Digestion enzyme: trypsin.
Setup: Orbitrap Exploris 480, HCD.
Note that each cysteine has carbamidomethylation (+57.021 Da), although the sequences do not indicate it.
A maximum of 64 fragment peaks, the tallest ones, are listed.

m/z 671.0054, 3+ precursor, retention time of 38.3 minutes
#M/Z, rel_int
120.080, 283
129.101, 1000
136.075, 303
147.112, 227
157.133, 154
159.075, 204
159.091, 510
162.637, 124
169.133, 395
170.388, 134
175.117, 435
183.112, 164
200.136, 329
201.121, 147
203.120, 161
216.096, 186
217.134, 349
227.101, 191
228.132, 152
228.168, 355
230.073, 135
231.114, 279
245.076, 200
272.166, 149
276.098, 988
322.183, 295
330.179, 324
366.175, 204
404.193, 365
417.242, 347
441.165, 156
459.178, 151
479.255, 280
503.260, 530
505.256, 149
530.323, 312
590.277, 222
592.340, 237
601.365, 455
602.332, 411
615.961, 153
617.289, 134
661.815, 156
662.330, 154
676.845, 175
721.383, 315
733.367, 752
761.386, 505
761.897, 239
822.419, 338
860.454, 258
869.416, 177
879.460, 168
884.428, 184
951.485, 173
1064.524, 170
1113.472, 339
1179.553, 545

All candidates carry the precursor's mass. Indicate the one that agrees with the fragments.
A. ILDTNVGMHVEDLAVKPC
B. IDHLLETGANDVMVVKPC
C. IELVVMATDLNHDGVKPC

Final answer: B, IDHLLETGANDVMVVKPC. Count the b and y ions that match: 3 for A, 14 for B and 3 for C.

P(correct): 99%
Peak labels: 276.098 y2 | 733.367 y6 | 1179.553 b11 | 503.260 y4 | 602.332 y5 | 404.193 y3 | 822.419 b7 | 330.179 internal VMV | 721.383 b6 | 479.255 b4 | 592.340 b5 | 590.277 b11²⁺ | 366.175 b3 | 1064.524 b10 | 879.460 b8 | 201.121 a2